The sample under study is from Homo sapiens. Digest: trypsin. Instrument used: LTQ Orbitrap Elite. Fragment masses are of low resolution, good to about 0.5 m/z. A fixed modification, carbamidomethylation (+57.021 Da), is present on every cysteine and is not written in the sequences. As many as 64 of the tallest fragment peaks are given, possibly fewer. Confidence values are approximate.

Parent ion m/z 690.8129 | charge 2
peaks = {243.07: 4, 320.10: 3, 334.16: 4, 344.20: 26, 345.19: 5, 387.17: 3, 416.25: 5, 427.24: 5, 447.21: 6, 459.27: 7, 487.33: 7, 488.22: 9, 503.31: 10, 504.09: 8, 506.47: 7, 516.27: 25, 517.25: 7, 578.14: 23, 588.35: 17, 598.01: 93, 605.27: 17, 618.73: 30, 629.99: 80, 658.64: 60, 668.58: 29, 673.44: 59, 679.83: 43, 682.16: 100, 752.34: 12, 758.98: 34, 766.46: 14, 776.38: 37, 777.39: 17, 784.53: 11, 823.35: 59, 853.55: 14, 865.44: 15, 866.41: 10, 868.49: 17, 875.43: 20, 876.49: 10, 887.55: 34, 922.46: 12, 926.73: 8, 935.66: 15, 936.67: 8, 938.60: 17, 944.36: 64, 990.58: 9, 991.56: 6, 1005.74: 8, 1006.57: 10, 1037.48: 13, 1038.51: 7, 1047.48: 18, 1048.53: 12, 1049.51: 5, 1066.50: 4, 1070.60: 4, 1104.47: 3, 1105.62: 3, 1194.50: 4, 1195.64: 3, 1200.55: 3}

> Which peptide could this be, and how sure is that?
GEFGDVM(+15.99)LGDYR(+6.02) (99%)

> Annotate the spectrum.
- y(2), 344.20
- y(3), 459.27
- y(4), 516.27
- y(6), 776.38
- y(7), 875.43
- y(8), 990.58
- y(9), 1047.48
- y(10), 1194.50
- y(10) 2+, 598.01
- b(3), 334.16
- b(6), 605.27
- b(7), 752.34
- b(8), 865.44
- b(9), 922.46
- b(10), 1037.48
- b(11), 1200.55
- b(5)-H2O, 488.22
- p-H2O 2+, 682.16
- y(4) iso1, 517.25
- y(6) iso1, 777.39
- b(8) iso1, 866.41
- y(7) iso1, 876.49
- y(8) iso1, 991.56
- b(10) iso1, 1038.51
- y(9) iso1, 1048.53
- y(10) iso1, 1195.64

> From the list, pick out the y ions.
y2, y3, y4, y6, y7, y8, y9 and y10.

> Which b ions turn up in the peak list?
b3, b6, b7, b8, b9, b10 and b11.

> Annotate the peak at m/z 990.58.
m/z 990.58 is y(8): the last 8 residues (DVMLGDYR), charge 1+.